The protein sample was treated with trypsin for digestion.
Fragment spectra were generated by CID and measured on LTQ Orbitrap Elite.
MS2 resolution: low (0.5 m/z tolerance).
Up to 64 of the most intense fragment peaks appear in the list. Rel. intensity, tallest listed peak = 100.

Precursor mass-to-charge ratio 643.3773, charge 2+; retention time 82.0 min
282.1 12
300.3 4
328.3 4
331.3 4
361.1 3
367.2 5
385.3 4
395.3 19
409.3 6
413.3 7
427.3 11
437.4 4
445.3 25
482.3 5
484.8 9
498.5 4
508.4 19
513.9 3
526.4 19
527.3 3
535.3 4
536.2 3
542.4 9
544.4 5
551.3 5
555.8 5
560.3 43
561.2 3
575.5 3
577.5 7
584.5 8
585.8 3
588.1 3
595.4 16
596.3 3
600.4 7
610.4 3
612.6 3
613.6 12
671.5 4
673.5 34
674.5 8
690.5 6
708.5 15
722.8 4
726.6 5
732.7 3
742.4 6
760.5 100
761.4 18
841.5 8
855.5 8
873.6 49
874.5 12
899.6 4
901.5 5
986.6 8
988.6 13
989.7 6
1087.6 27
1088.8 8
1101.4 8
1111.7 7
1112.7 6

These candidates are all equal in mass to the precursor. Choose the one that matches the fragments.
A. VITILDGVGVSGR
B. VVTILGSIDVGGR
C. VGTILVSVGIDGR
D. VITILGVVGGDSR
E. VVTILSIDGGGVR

E; VVTILSIDGGGVR.

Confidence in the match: secure
Annotated peaks: y(3) at 331.3; y(5) at 445.3; y(6) at 560.3; y(7) at 673.5; y(8) at 760.5; y(9) at 873.6; y(9)²⁺ at 437.4; y(10) at 986.6; y(11) at 1087.6; y(11)²⁺ at 544.4; b(3) at 300.3; b(4) at 413.3; b(5) at 526.4; b(7) at 726.6; b(8) at 841.5; b(12) at 1111.7; y(5)-H2O at 427.3; y(6)-H2O at 542.4; y(8)-H2O at 742.4; y(9)-H2O at 855.5; b(3)-H2O at 282.1; b(4)-H2O at 395.3; b(5)-H2O at 508.4; b(6)-H2O at 595.4; b(7)-H2O at 708.5; a(4) at 385.3; a(5) at 498.5; b(5) 13C at 527.3; y(6) 13C at 561.2; b(6)-H2O 13C at 596.3; y(7) 13C at 674.5; y(8) 13C at 761.4; y(9) 13C at 874.5; y(11) 13C at 1088.8; b(12) 13C at 1112.7